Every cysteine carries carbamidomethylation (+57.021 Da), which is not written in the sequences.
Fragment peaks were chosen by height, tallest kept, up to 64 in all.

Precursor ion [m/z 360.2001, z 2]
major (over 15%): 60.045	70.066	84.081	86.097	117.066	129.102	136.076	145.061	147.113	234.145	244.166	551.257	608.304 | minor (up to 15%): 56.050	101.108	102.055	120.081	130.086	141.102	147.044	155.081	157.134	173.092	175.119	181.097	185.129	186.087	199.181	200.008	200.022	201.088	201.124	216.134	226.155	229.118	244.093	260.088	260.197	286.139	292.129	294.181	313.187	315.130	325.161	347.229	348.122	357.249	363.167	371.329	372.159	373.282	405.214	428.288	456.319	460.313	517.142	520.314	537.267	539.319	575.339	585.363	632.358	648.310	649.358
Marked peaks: 60.045 a1, 84.081 immonium K-NH3, 86.097 immonium L/I, 101.108 immonium K, 117.066 a2, 129.102 y1-H2O, 130.086 y1-NH3, 145.061 b2, 147.113 y1, 201.124 int. LS, 216.134 y2-H2O, 229.118 int. DL, 234.145 y2, 260.088 b3, 286.139 int. GDL, 347.229 y3, 460.313 y4, 575.339 y5, 632.358 y6
Sequence: SGDLLSK, confident
Modifications: none; Monoisotopic mass: 718.3861 Da; Explained intensity: 50%; Backbone bonds with an ion: 6 of 6; Observed mass: 718.386 Da; Order not shown by the fragments: none

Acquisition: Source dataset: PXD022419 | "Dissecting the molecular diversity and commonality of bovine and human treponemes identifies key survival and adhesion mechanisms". Recorded for this sample: organism: Treponema phagedenis; material: cell pellet. Peptides were produced with trypsin as the protease. Measurements were performed with Q Exactive as the instrument.